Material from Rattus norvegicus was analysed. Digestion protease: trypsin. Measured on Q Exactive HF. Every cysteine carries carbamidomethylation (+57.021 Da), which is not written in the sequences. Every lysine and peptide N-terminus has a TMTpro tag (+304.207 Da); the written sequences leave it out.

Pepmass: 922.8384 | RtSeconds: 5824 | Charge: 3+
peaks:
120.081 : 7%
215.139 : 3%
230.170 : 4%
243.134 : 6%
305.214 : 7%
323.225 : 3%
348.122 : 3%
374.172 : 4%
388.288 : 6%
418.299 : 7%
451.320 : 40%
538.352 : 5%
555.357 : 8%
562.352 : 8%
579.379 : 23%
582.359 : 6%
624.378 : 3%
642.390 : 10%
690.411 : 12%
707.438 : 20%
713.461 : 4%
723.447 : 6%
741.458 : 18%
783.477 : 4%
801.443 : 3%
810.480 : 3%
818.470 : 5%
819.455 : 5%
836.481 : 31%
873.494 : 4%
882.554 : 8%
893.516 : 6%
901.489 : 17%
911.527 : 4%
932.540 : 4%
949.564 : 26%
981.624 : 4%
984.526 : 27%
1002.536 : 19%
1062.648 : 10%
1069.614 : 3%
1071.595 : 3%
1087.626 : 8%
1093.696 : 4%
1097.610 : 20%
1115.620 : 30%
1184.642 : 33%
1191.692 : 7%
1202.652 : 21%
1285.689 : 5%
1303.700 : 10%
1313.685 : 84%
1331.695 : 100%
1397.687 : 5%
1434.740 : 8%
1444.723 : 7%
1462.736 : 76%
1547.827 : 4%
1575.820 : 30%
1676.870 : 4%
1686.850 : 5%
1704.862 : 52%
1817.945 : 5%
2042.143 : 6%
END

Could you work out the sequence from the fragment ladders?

Precursor record: m/z 922.8384 | charge 3+ | neutral mass 2765.493 Da.

From the C-terminus, the y series, with water plus one proton (19.018) as its origin:
y1 451.320: +432.302 = K(+304.21)
y2 579.379: +128.059 = Q
y3 707.438: +128.059 = Q
y4 836.481: +129.043 = E
y5 949.564: +113.083 = L/I
y6 1062.648: +113.084 = L/I
y7 1191.692: +129.044 = E
Subtracting the last y ion from MH+: 1574.81 = residues not identified by this step

b ions in order from the N-terminus, measured from a proton (1.007):
b1 418.299: +417.292 = L/I with the terminal +304.21
b2 555.357: +137.058 = H
b3 642.390: +87.033 = S
b4 741.458: +99.068 = V
b5 901.489: +160.031 = C(+57.02)
b6 1002.536: +101.047 = T
b7 1115.620: +113.084 = L/I
b8 1202.652: +87.032 = S
b9 1331.695: +129.043 = E
b10 1462.736: +131.041 = M
b11 1575.820: +113.084 = L/I
b12 1704.862: +129.042 = E
b13 1817.945: +113.083 = L/I

Matched peptide: LHSVCTLSEMLEILEQQK. Calculated mass: 2765.495 Da. Telling L from I takes more than these masses.

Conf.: 99%
What each peak is: {"215.139": "TL internal", "243.134": "LE internal", "305.214": "intact tag", "348.122": "SEM internal", "374.172": "EML internal", "418.299": "b1", "451.320": "y1", "555.357": "b2", "562.352": "y2-NH3", "579.379": "y2", "624.378": "b3-H2O", "642.390": "b3", "690.411": "y3-NH3", "707.438": "y3", "713.461": "a4", "723.447": "b4-H2O", "741.458": "b4", "818.470": "y4-H2O", "819.455": "y4-NH3", "836.481": "y4", "873.494": "a5", "901.489": "b5", "932.540": "y5-NH3", "949.564": "y5", "984.526": "b6-H2O", "1002.536": "b6", "1062.648": "y6", "1087.626": "a7", "1097.610": "b7-H2O", "1115.620": "b7", "1184.642": "b8-H2O", "1191.692": "y7", "1202.652": "b8", "1303.700": "a9", "1313.685": "b9-H2O", "1331.695": "b9", "1434.740": "a10", "1444.723": "b10-H2O", "1462.736": "b10", "1547.827": "y10-NH3", "1575.820": "b11", "1676.870": "a12", "1686.850": "b12-H2O", "1704.862": "b12", "1817.945": "b13"}